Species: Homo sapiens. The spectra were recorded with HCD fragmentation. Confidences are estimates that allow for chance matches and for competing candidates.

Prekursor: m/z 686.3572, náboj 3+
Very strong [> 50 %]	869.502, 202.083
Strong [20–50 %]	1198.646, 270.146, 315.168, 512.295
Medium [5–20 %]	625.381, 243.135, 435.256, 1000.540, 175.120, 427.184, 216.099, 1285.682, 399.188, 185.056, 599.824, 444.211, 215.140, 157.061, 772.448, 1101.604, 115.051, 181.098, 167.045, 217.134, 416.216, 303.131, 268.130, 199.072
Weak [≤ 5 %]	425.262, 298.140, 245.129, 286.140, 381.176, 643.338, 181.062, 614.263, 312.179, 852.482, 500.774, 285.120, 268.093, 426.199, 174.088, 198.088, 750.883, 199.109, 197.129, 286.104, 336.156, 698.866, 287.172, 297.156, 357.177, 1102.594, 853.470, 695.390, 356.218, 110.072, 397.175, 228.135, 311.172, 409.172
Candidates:
1) SNLEISQSPTMPFLSLHR, 99%
PTMs: none
Formula: C90H145N25O28S
Theoretical neutral mass: 2056.0412 Da
Matched intensity: 84%
From protein: TIR domain-containing adapter molecule 1 (TICAM1, Q8IUC6)
Position in protein: 205-222
Order not shown by the fragments: S1-N2, S6-Q7
Ions assigned:
869.502	y7
202.083	b2
1198.646	y10
315.168	b3
512.295	y4
625.381	y5
243.135	internal LE
435.256	y7++
1000.540	y8
175.120	y1
427.184	b4-NH3
216.099	internal SQ
1285.682	y11
185.056	b2-NH3
599.824	y10++
444.211	b4
215.140	internal LE-CO
772.448	y6
1101.604	y9
181.098	internal PT-H2O
217.134	internal PF-CO
416.216	a4
303.131	internal SQS
268.130	internal SPT-H2O
425.262	y3
298.140	b3-NH3
245.129	internal PF
286.140	internal SPT
643.338	y11++
312.179	y2
852.482	y7-NH3
500.774	y8++
285.120	internal SQS-H2O
426.199	b4-H2O
174.088	a2
198.088	internal SQ-H2O
750.883	y13++
199.109	internal PT
698.866	y12-NH3++
287.172	a3
297.156	b3-H2O
357.177	internal NLE
695.390	internal PFLSLH
356.218	internal LEI
110.072	immonium H
228.135	internal NL